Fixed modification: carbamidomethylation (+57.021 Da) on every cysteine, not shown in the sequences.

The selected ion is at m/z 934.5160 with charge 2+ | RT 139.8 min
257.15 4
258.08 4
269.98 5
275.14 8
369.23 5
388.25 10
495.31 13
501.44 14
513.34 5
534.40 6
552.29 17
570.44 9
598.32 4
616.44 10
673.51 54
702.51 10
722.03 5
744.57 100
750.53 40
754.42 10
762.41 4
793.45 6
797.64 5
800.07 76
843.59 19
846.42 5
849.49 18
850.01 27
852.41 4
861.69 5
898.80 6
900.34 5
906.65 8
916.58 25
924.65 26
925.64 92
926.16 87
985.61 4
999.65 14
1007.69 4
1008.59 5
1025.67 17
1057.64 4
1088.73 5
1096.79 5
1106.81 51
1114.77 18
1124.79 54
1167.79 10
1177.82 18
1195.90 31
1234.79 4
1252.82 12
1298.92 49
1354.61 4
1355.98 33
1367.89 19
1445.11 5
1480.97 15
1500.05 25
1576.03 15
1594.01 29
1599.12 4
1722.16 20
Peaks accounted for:
y3 +IQK: 388.25
y4 +L: 501.44
y5 +D: 616.44
y6 +G: 673.51
y7 +A: 744.57
y8 +V: 843.59
y10 +LT: 1057.64
y11 +G: 1114.77
y13 +PS: 1298.92
y14 +G: 1355.98
y15 2+ +S: 722.03
y16 +G: 1500.05
y16 2+: 750.53
y17 +V: 1599.12
y17 2+: 800.07
y18 2+ +V: 849.49
b6: 513.34
b7 +G: 570.44
b9 +PS: 754.42
b11 +GL: 924.65
b12 +T: 1025.67
b13 +V: 1124.79
b14 +A: 1195.90
b15 +G: 1252.82
b16 +D: 1367.89
b17 +L: 1480.97
b18 +I: 1594.01
b19 +Q: 1722.16
b6-H2O: 495.31
b10-H2O: 793.45
b11-H2O: 906.65
b12-H2O: 1007.69
b13-H2O: 1106.81
b14-H2O: 1177.82
b15-H2O: 1234.79
b18-H2O: 1576.03
a14: 1167.79
precursor-H2O 2+: 925.64
Candidates, best first:
#1 VAVVGSGPSGLTVAGDLIQK (99%)
Mods: none | Intensity explained: 77% | Cleavages seen: 17 of 19 | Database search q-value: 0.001 | Order not fixed by the main ion series: V1-A2, P8-S9

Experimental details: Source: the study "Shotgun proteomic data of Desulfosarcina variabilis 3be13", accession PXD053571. The sample material stems from Desulfosarcina variabilis str. Montpellier. Recorded for this sample: strain: 3be13; material: cell pellet. Proteins were digested with trypsin. Data were collected on Bruker Daltonics amaZon series. The fragment scans are low resolution (about ±0.5 m/z).